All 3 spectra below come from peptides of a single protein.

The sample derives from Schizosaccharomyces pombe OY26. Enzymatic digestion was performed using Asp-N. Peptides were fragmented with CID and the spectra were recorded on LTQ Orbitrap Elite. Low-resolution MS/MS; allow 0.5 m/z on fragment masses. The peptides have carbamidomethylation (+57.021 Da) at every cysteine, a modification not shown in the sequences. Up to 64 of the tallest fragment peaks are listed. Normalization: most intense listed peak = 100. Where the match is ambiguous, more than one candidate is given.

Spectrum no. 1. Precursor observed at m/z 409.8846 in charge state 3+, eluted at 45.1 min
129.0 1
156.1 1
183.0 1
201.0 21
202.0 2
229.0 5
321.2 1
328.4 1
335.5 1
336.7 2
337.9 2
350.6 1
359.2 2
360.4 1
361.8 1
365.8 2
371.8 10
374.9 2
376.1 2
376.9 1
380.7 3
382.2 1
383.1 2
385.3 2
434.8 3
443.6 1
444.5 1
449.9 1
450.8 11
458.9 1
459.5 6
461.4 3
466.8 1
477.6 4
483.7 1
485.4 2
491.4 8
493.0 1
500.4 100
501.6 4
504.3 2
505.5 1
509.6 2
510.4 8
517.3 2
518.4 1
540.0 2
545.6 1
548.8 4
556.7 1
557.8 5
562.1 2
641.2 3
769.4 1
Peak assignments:
* 376.1 = y_3 +DEL
* 641.2 = y_5 +HK
* 385.3 = y_6++ +K
* 450.8 = y_7++ +M
* 500.4 = y_8++ +V
* 371.8 = y_9+++ +I
* 229.0 = b_2 +DI
* 548.8 = b_9++
* 201.0 = a_2
Match: DIVMKHKDEL
Conf.: confident

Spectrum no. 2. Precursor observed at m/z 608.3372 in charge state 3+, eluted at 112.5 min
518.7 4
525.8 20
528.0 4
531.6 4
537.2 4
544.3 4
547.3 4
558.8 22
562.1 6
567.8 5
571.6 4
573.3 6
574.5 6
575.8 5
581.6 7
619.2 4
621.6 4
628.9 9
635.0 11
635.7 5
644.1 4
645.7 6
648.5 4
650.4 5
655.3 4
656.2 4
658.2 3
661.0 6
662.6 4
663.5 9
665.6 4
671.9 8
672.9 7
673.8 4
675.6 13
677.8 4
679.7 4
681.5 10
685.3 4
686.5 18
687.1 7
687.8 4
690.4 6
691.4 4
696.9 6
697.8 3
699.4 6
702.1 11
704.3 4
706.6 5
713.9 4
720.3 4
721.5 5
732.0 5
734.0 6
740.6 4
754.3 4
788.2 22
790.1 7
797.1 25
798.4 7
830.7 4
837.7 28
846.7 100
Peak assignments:
* 675.6 = y_6
* 797.1 = b_13++
* 846.7 = b_14++ +V
* 837.7 = b_14-H2O++
Match: DLYKTVWEISQKTVI
Conf.: confident

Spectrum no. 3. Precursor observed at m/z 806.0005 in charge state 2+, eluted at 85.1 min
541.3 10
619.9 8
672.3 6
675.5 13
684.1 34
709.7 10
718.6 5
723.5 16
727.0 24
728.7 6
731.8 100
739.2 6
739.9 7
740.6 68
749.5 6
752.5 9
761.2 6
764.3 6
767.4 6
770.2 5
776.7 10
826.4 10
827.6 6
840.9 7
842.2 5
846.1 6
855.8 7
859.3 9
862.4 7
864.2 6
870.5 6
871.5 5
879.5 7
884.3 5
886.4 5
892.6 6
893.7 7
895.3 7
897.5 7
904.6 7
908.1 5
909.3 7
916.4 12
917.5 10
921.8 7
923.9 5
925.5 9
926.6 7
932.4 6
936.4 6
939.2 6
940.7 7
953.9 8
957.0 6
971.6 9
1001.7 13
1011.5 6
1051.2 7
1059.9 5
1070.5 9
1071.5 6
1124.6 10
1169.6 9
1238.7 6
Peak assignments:
* 870.5 = y_7
* 971.6 = y_8 +T
* 1070.5 = y_9 +V
* 1169.6 = y_10 +V
* 541.3 = b_5
* 897.5 = b_8 +VTR
* 1011.5 = b_9 +N
* 1124.6 = b_10 +L
* 1238.7 = b_11 +N
* 619.9 = b_11++
* 684.1 = b_12++ +K
* 740.6 = b_13++ +I
* 879.5 = b_8-H2O
* 1071.5 = y_9 isotope
Match: DVVKVVTRNLNKII
Conf.: confident

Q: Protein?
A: Ribonucleoside-diphosphate reductase large chain (cdc22, P36602).

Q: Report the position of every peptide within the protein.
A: DIVMKHKDEL (122-131), DVVKVVTRNLNKII (467-480), DLYKTVWEISQKTVI (677-691).

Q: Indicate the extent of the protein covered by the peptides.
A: 39 of 811 amino acid residues (5%).